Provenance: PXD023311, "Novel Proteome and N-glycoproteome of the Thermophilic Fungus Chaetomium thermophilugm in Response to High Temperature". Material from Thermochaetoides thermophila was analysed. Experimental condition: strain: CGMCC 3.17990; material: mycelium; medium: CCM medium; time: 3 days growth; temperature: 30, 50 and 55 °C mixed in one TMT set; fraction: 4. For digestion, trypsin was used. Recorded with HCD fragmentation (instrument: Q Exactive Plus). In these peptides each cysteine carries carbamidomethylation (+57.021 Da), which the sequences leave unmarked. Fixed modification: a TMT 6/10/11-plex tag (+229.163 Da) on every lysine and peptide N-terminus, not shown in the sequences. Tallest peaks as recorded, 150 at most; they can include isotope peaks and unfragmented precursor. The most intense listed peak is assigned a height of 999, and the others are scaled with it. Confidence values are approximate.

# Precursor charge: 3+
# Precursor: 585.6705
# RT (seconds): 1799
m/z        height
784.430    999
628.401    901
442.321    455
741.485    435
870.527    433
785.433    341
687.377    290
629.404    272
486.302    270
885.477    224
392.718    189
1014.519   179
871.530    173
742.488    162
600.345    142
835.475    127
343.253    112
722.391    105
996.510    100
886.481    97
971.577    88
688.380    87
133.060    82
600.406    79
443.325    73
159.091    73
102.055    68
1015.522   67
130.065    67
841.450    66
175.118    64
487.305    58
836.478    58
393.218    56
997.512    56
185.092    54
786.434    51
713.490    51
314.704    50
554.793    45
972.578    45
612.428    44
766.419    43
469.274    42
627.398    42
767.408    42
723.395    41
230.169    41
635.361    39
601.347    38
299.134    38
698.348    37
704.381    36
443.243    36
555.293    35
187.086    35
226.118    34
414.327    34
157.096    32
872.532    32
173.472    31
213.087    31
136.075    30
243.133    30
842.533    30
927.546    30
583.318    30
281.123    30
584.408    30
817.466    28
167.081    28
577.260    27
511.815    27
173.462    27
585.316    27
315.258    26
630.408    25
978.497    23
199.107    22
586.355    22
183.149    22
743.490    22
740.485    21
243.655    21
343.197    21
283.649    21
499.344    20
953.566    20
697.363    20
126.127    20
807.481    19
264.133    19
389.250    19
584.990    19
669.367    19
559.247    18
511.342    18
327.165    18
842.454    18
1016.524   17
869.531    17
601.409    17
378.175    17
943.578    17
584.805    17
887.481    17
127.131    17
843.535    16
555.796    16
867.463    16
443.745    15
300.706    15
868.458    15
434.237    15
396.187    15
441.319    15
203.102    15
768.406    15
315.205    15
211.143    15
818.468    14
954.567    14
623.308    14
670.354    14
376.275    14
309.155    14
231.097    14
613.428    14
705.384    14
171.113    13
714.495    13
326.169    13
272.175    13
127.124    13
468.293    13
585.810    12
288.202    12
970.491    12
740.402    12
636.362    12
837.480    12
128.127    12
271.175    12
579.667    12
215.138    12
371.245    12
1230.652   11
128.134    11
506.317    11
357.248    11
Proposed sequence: LVWIETPSNPTLR
Posterior probability: 0.99
Elemental formula: C78[13C]4H132N19[15N]O22; Precursor error: -1.9 ppm; Explained intensity: 81%; Order taken from the database: none
Fragment ions: immonium E (102.055); reporter ion (126.127); reporter ion (127.124); reporter ion (127.131); reporter ion (128.127); reporter ion (128.134); internal PS-CO (157.096); immonium W (159.091); internal PS-H2O (167.081); internal TP-CO (171.113); y1 (175.118); internal PS (185.092); internal TP (199.107); internal ET-CO (203.102); internal ET-H2O (213.087); internal TL (215.138); cleaved tag (230.169); internal ET (231.097); internal IE (243.133); y4 2+ (243.655); y2-NH3 (271.175); internal PSN-H2O (281.123); y2 (288.202); internal PSN (299.134); a1 (315.258); b1 (343.253); y3 (389.250); y7 2+ (392.718); y7 2+ isotope (393.218); internal PSNP (396.187); a2 (414.327); y8-H2O 2+ (434.237); b2 (442.321); y8 2+ (443.243); b2 isotope (443.325); y8 2+ isotope (443.745); y4-H2O (468.293); y4-NH3 (469.274); y4 (486.302); y4 isotope (487.305); prec-H2O 3+ (579.667); y5-NH3 (583.318); y5 (600.345); a3 (600.406); y5 isotope (601.347); a3 isotope (601.409); b3 (628.401); b3 isotope (629.404); b3 2nd isotope (630.408); y6-H2O (669.367); y6-NH3 (670.354); y6 (687.377); y6 isotope (688.380); a4 (713.490); a4 isotope (714.495); b4 (741.485); b4 isotope (742.488); b4 2nd isotope (743.490); y7-H2O (766.419); y7-NH3 (767.408); y7-NH3 isotope (768.406); y7 (784.430); y7 isotope (785.433); y7 2nd isotope (786.434); a5 (842.533); a5 isotope (843.535); y8-H2O (867.463); b5 (870.527); b5 isotope (871.530); b5 2nd isotope (872.532); y8 (885.477); y8 isotope (886.481); y8 2nd isotope (887.481); a6 (943.578); b6-H2O (953.566); b6-H2O isotope (954.567); b6 (971.577); b6 isotope (972.578); y9-H2O (996.510); y9-H2O isotope (997.512); y9 (1014.519); y9 isotope (1015.522); y9 2nd isotope (1016.524)